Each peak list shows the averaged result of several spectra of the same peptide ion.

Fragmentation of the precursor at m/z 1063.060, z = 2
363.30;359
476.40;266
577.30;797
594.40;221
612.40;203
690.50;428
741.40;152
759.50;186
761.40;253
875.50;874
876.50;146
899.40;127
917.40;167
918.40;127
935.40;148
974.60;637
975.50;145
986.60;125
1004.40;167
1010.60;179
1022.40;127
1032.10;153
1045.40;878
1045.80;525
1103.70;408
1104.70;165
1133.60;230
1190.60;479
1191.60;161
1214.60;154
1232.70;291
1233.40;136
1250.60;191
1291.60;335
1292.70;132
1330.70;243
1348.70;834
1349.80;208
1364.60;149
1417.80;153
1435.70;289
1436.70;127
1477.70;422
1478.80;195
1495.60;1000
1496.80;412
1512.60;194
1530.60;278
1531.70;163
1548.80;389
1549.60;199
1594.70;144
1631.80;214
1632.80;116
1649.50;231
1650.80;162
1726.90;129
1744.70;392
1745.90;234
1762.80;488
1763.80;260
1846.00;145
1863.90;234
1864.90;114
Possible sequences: {"SALASTVFGTSEVNALTLTSR": 0.99}
Molecular formula: C91H153N25O33; Matched intensity: 68%
Ions assigned: y3+ +TSR = 363.30; y4+ +L = 476.40; y5+ +T = 577.30; y6+ +L = 690.50; y7+ +A = 761.40; y8+ +N = 875.50; y9+ +V = 974.60; y10+ +E = 1103.70; y11+ +S = 1190.60; y12+ +T = 1291.60; y13+ +G = 1348.70; y14+ +F = 1495.60; y15+ +V = 1594.70; b10+ = 935.40; b11+ +S = 1022.40; b13+ +EV = 1250.60; b14+ +N = 1364.60; b15+ +A = 1435.70; b16+ +L = 1548.80; b18+ +TL = 1762.80; b19+ +T = 1863.90; y13-H2O+ = 1330.70; y20-H2O++ = 1010.60; b7-H2O+ = 612.40; b8-H2O+ = 759.50; b10-H2O+ = 917.40; b11-H2O+ = 1004.40; b12-H2O+ = 1133.60; b13-H2O+ = 1232.70; b17-H2O+ = 1631.80; b19-H2O+ = 1846.00; y8+ isotope = 876.50; y9+ isotope = 975.50; y10+ isotope = 1104.70; y11+ isotope = 1191.60; y12+ isotope = 1292.70; y13+ isotope = 1349.80; b15+ isotope = 1436.70; b18+ isotope = 1763.80; b19+ isotope = 1864.90

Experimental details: organism=Schizosaccharomyces pombe. The data were collected using CID fragmentation. Fragment m/z values are accurate only to about 0.5.